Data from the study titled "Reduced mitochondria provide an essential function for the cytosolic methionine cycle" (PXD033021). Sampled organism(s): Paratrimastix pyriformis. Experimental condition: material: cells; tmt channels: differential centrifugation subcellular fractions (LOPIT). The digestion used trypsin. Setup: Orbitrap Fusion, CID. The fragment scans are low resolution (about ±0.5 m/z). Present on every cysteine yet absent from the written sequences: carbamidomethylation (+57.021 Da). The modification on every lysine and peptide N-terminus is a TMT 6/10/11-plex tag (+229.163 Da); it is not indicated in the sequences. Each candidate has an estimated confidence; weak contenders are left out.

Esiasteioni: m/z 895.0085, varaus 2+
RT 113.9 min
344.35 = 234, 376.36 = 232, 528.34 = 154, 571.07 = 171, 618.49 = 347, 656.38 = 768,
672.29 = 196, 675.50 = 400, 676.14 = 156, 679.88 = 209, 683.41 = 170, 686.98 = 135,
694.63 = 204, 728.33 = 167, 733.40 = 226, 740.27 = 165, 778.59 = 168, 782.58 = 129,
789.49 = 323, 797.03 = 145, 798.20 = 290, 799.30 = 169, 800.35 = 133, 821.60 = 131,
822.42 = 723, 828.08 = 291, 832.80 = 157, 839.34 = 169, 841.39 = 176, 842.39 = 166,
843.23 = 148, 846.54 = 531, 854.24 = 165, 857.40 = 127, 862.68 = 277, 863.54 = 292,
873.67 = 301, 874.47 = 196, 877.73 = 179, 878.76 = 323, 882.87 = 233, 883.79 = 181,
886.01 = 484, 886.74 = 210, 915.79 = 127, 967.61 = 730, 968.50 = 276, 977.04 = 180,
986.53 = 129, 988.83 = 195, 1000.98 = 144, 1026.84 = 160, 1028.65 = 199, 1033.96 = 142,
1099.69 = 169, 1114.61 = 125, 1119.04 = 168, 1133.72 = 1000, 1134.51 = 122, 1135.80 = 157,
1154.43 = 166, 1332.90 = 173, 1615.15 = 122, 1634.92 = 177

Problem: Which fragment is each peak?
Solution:
- y1 +K, 376.36
- y4 +PAM, 675.50
- y5 +F, 822.42
- y8 +PVD, 1133.72
- y10 +AQ, 1332.90
- b1 +N, 344.35
- b3 +LA, 528.34
- b4 +Q, 656.38
- b7 +PVD, 967.61
- b8 +F, 1114.61
- prec-H2O 2+, 886.01
- b7 M+1, 968.50

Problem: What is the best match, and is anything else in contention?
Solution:
* NLAQPVDFPAMK, very strong, 99%

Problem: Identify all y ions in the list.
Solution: y1, y4, y5, y8 and y10.

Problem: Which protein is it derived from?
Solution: Palmitoyltransferase (PAPYR_3631, A0ABQ8UM32), residues 360 to 371.